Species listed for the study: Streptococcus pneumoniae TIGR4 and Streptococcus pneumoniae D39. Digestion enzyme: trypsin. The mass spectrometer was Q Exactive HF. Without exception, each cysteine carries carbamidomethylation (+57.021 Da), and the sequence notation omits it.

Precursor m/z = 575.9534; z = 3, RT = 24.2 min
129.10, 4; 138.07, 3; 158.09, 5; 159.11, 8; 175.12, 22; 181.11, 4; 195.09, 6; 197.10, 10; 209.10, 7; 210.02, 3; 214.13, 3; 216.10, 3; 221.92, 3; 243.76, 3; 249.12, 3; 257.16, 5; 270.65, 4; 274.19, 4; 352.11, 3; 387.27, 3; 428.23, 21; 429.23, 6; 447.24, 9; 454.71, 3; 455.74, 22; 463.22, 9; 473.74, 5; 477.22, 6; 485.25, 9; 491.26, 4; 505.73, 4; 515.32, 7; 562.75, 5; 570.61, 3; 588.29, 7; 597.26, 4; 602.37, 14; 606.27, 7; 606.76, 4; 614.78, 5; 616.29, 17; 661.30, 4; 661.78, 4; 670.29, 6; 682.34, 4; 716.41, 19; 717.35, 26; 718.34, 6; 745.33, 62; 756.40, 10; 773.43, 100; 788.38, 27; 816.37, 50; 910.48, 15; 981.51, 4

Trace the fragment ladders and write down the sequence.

With a charge of 3+, the precursor at m/z 575.9534 amounts to 1724.838 Da as a neutral molecule.

Start at 19.018 (water plus a proton) and follow the y series from the C-terminus:
y1 175.12: +156.10 = R
y2 274.19: +99.07 = V
y3 387.27: +113.08 = L/I
y4 515.32: +128.05 = Q
y6 716.41: +201.09 = a gap that may be N + S (this step gives no order)
y7 773.43: +57.02 = G
y8 910.48: +137.05 = H
y9 981.51: +71.03 = A
Last y ion to MH+: 744.34 = a stretch of undetermined residues

From a start of one proton (1.007), the b ions read from the N-terminal end:
b2 214.13: +213.12 = a gap that may be G + R, or N + V (this step gives no order)
b4 428.23: +214.10 = a gap that may be D + V (this step gives no order)
b5 485.25: +57.02 = G
b6 616.29: +131.04 = M
b7 745.33: +129.04 = E
b8 816.37: +71.04 = A

Sequence with mass gaps: {213.12}{214.10}GMEAHG{201.09}QLVR. L stands for leucine or isoleucine, which have the same mass.

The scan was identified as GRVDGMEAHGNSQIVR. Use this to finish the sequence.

GR accounts for the 213.12 gap (calc. 213.123).
VD accounts for the 214.10 gap (calc. 214.095).
NS accounts for the 201.09 gap (calc. 201.075).
Peptide mass: 1724.838 Da (calculated).

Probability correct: 0.99
Assignments: y1-17 at 158.09, y1 at 175.12, int AH-28 at 181.11, int HG at 195.09, b2-17 at 197.10, int AH at 209.10, b2 at 214.13, int SQ at 216.10, y2-17 at 257.16, y2 at 274.19, y3 at 387.27, b4 at 428.23, y8-17^2+ at 447.24, y8^2+ at 455.74, b9^2+ at 477.22, b5 at 485.25, y9^2+ at 491.26, b10^2+ at 505.73, y4 at 515.32, b11^2+ at 562.75, a6 at 588.29, b12-18^2+ at 597.26, b12^2+ at 606.27, b6 at 616.29, b13-17^2+ at 661.78, b13^2+ at 670.29, y6 at 716.41, b14-17^2+ at 718.34, b7 at 745.33, y7-17 at 756.40, y7 at 773.43, a8 at 788.38, b8 at 816.37, y8 at 910.48, y9 at 981.51